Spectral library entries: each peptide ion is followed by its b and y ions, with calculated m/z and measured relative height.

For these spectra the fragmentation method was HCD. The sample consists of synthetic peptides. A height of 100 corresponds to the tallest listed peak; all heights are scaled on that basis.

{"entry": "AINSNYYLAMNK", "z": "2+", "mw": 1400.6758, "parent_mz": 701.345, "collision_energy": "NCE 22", "mz_values": [147.113,185.128,261.156,299.171,386.203,392.196,463.233,500.246,576.317,609.285,663.310,665.827,739.381,826.373,902.444,939.457,1010.494,1016.487,1103.519,1141.535,1217.562,1255.578], "intensity_values": [5,40,26,23,9,28,37,6,24,47,11,7,42,7,39,6,8,32,53,5,100,1], "assignment": ["y1","b2","y2","b3","b4","y3","y4","b5","y5","y10(2+)","b6","y11(2+)","y6","b7","y7","b8","b9","y8","y9","b10","y10","b11"]}

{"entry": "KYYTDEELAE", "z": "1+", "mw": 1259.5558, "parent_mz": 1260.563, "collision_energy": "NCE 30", "mz_values": [292.166,455.229,556.277,671.304,800.346,929.389,1042.473,1113.510], "intensity_values": [12,32,33,76,44,100,100,76], "assignment": ["b2","b3","b4","b5","b6","b7","b8","b9"]}

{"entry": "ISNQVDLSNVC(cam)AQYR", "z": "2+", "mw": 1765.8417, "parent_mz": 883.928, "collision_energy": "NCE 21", "mz_values": [175.119,201.123,315.166,338.182,443.225,466.241,537.278,542.293,657.320,662.819,697.309,726.849,770.404,783.870,796.377,827.386,857.436,910.420,971.479,997.452,1070.548,1110.536,1225.563,1230.578,1301.615,1324.631,1429.674,1452.690,1566.733,1592.737], "intensity_values": [14,3,6,28,41,23,29,58,35,1,83,10,32,33,25,15,11,46,8,97,27,30,100,6,5,36,7,5,1,4], "assignment": ["y1","b2","b3","y2","b4","y3","y4","b5","b6","y11(2+)","y5","y12(2+)","b7","y13(2+)","y6","y14(2+)","b8","y7","b9","y8","b10","y9","y10","b11","b12","y11","b13","y12","y13","b14"]}

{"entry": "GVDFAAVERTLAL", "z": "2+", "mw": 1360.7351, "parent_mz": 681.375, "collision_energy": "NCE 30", "mz_values": [132.102,157.097,203.139,272.124,316.223,417.271,419.193,473.243,490.230,523.767,561.267,573.372,615.828,660.335,702.414,789.378,801.483,872.520,943.557,945.479,1046.526,1090.625,1159.611,1205.652,1230.648], "intensity_values": [16,25,31,61,1,1,9,7,14,4,13,17,1,4,47,3,57,100,65,7,16,16,20,19,6], "assignment": ["y1","b2","y2","b3","y3","y4","b4","b9(2+)","b5","b10(2+)","b6","y5","b12(2+)","b7","y6","b8","y7","y8","y9","b9","b10","y10","b11","y11","b12"]}

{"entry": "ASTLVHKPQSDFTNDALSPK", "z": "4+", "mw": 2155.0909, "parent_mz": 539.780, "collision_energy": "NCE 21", "mz_values": [159.076,244.166,331.198,444.282,515.319,547.934,630.346,656.338,666.681,706.862,744.389,763.884,821.397,856.916], "intensity_values": [10,20,60,100,50,30,40,50,20,40,20,30,80,10], "assignment": ["b2","y2","y3","y4","y5","b15(3+)","y6","b12(2+)","y18(3+)","b13(2+)","y7","b14(2+)","b15(2+)","b16(2+)"]}